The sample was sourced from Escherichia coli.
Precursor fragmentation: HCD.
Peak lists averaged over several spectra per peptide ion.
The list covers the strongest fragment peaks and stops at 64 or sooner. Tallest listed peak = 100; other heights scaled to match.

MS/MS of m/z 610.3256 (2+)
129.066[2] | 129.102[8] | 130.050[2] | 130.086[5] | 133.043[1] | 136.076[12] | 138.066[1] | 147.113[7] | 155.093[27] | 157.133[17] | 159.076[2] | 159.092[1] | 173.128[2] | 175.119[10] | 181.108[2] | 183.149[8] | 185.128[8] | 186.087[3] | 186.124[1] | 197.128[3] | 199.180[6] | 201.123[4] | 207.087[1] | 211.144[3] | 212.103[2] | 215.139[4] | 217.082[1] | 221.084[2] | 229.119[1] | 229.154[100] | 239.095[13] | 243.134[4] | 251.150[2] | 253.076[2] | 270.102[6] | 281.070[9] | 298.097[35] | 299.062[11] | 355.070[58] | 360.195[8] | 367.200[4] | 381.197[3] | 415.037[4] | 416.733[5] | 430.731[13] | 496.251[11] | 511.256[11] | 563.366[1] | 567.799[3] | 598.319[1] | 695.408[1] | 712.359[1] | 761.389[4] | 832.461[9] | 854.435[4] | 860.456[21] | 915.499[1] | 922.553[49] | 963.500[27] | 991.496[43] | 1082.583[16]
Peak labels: y2 +PL (229.154); y3 +M (360.195); y8 (922.553); y9 +C(cam) (1082.583); b2 +HC(cam) (298.097); b6 (761.389); b6^2 (381.197); b7 +V (860.456); b7^2 (430.731); b8 +M (991.496); b8^2 (496.251); y2-H2O (211.144); a2 (270.102); a7 (832.461); a8 (963.500); int(PRPIV) (563.366); imm. C(cam) (133.043)
Peptide call: HC(cam)PRPIVMPL (high, 99%)
PTMs: carbamidomethylation on C2
Theoretical neutral mass: 1218.6366 Da
Share of listed intensity explained: 56%
Backbone bonds with an ion: 5 of 9
Stretches of unproven order: P3-I6, P9-L10